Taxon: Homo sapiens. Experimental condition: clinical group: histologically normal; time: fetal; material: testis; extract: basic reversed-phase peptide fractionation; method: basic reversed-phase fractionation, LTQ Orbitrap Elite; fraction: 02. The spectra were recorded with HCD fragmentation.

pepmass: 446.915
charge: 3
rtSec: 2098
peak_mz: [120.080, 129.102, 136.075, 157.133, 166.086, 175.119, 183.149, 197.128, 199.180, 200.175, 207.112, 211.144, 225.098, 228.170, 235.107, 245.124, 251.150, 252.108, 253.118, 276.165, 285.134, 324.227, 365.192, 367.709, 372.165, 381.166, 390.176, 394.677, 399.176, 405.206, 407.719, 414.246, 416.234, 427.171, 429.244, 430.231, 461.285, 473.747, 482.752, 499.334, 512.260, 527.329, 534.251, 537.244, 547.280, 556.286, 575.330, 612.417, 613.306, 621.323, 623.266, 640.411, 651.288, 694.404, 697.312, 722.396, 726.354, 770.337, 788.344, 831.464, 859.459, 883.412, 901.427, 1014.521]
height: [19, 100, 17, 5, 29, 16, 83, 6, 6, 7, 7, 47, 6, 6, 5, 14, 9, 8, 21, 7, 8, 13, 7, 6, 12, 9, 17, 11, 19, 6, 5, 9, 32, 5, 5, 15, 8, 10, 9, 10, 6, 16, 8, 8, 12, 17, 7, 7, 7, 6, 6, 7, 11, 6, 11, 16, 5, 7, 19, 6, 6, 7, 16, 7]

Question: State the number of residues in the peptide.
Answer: 11 amino acid residues.

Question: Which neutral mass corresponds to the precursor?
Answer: Multiplying (m/z − 1.00728) by 3 gives a neutral mass of 1337.723 Da.

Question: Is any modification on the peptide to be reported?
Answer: The answer is no.

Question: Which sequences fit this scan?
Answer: KVPLLHNFHSF
Confidence: 0.99

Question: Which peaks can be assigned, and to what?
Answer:
211.14: b2-NH3+
166.09: y1+
253.12: y2+
120.08: imm(F)
788.34: y6+
399.18: internal HNF
390.18: y3+
556.29: y9++
901.43: y7+
722.40: internal PLLHNF
324.23: internal PLL
372.17: y3-H2O+
547.28: y9-H2O++
651.29: y5+
394.68: y6++
537.24: y4+
461.29: internal PLLH
575.33: internal PLLHN
883.41: y7-H2O+
365.19: internal LHN
770.34: y6-H2O+
1014.52: y8+
200.18: a2+
512.26: internal LHNF
228.17: b2+
235.11: y2-H2O+

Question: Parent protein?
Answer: Squalene synthase (FDFT1, P37268), residues 93 to 103.

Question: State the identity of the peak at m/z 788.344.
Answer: You are looking at y6+ at m/z 788.344, which corresponds to the last 6 residues (HNFHSF), charge 1+.

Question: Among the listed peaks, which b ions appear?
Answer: b2.

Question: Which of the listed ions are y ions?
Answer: y1, y2, y3, y4, y5, y6, y7, y8 and y9.